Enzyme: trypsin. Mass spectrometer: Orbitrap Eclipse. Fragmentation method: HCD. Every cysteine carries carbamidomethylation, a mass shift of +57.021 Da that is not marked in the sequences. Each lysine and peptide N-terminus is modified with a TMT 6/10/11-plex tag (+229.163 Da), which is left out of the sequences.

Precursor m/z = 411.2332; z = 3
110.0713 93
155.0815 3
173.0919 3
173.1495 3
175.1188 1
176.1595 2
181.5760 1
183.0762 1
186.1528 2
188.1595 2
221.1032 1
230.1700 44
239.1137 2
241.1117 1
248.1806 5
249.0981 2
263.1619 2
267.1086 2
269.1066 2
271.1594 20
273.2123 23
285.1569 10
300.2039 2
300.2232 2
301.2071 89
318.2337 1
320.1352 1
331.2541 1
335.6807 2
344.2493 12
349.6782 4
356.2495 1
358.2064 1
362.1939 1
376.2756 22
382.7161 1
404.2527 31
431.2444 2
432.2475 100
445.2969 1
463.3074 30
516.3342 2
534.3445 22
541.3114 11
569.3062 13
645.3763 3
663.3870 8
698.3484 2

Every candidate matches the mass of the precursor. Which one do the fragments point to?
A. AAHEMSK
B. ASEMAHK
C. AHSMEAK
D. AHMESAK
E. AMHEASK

Option: E; peptide: AMHEASK.

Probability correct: 99%
Fragment annotation:
b2+	432.2475
immonium H	110.0713
b1+	301.2071
cleaved tag	230.1700
a2+	404.2527
y2+	463.3074
a1+	273.2123
y3+	534.3445
y1+	376.2756
b3+	569.3062
a3+	541.3114
b3++	285.1569
y4+	663.3870
b4++	349.6782
y4-H2O+	645.3763
int. HE-H2O	249.0981
int. HE	267.1086
int. HE-CO	239.1137
int. MH	269.1066
y3-H2O+	516.3342
b4+	698.3484
y2-H2O+	445.2969
int. MH-CO	241.1117